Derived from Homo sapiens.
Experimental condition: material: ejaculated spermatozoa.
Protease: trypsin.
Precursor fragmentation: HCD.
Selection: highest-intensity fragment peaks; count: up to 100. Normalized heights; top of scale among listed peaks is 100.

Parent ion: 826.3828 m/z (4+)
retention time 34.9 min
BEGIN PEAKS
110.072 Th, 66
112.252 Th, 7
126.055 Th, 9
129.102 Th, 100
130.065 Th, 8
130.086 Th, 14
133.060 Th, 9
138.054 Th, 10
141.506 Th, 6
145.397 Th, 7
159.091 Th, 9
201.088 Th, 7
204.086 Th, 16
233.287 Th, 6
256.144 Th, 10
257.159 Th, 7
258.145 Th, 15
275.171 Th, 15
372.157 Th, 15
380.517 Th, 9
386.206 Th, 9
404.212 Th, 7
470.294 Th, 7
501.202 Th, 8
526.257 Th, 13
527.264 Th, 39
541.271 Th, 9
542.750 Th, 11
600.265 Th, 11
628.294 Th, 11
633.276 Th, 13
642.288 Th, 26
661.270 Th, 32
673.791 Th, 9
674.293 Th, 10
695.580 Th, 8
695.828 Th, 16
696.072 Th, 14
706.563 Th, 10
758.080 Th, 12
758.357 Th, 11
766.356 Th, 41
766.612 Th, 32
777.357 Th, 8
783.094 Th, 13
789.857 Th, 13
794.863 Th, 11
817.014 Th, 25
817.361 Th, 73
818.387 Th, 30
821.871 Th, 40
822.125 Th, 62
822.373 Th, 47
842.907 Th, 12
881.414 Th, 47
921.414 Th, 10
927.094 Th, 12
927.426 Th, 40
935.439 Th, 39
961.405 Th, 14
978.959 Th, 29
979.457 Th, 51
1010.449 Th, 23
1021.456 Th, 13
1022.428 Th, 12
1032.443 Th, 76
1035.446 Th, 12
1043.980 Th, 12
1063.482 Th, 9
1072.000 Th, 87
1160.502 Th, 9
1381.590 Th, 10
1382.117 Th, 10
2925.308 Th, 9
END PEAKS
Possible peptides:
  [-17.0265]-QEPWHGENAKGESGQSTNREQDLLSHEQK: 90%
Molecular formula: C137H208N44O52; Share of listed intensity explained: 58%; Protein: Semenogelin-1 (SEMG1, P04279); Protein's organism: Homo sapiens; Measured neutral mass: 3301.502 Da; Order not fixed by the main ion series: Q1-E2, P3-W4, G6-K10, G11-E12, G14-Q15, S16-D22, Q28-K29
Matched peaks:
- 129.102: y1-H2O
- 1072.000: y19^2
- 110.072: Imm-H
- 822.125: p-NH3^4
- 979.457: y17^2 isotope
- 881.414: y24^3
- 822.373: p-NH3^4 isotope
- 766.356: y27^4
- 821.871: p-H2O^4
- 935.439: y16^2
- 766.612: y27^4 isotope
- 661.270: b5
- 978.959: y17^2
- 817.014: b22^3
- 258.145: y2-NH3
- 275.171: y2
- 130.086: y1-NH3
- 633.276: a5
- 842.907: y14^2
- 927.094: y25^3
- 600.265: b11-H2O^2
- 628.294: y5
- 921.414: b25^3
- 1381.590: b25^2
- 674.293: b12^2 isotope
- 673.791: b12^2
- 1063.482: y19-NH3^2
- 159.091: Imm-W
- 1160.502: b10
- 541.271: y4
- 386.206: y3-H2O
- 257.159: y2-H2O
- 404.212: y3